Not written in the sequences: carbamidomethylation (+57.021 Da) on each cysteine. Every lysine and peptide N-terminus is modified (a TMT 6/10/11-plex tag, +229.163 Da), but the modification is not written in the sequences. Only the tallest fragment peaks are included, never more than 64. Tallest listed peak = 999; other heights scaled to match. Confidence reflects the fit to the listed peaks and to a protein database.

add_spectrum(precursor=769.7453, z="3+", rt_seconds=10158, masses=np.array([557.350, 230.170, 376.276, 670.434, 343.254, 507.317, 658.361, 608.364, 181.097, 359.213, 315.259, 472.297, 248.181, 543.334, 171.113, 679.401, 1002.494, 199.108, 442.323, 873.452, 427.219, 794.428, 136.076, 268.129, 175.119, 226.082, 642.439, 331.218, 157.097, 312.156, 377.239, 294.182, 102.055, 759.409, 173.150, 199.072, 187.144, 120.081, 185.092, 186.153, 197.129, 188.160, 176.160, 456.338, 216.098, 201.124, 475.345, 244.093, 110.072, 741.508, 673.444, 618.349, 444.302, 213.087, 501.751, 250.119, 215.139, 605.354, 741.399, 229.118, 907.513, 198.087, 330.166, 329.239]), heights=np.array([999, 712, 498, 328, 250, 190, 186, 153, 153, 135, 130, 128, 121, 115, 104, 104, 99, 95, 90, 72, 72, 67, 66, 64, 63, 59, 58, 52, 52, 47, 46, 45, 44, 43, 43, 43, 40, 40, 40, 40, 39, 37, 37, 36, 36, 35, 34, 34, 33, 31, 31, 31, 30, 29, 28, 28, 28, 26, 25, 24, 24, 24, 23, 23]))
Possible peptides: {"EIADTNEISPTLDATMK": "99%"}
Modified residues: only the fixed ones; Error: +2.6 ppm; Bond coverage: 13 of 16; Precursor neutral mass: 2306.214 Da; Order not fixed by the main ion series: I8-T11
Annotated peaks:
102.055  imm(E)
230.170  cleaved tag
312.156  internal-EIS-18
330.166  internal-EIS
331.218  a1
359.213  b1
376.276  y1
427.219  internal-EISP
444.302  a2
472.297  b2
507.317  y2
543.334  b3
608.364  y3
658.361  b4
679.401  y4
741.399  b5-18
759.409  b5
794.428  y5
873.452  b6
907.513  y6
1002.494  b7

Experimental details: Sample source (organism): Emiliania huxleyi. The enzyme used for digestion was trypsin. The mass spectrometer used was Q Exactive HF, with HCD as the fragmentation method.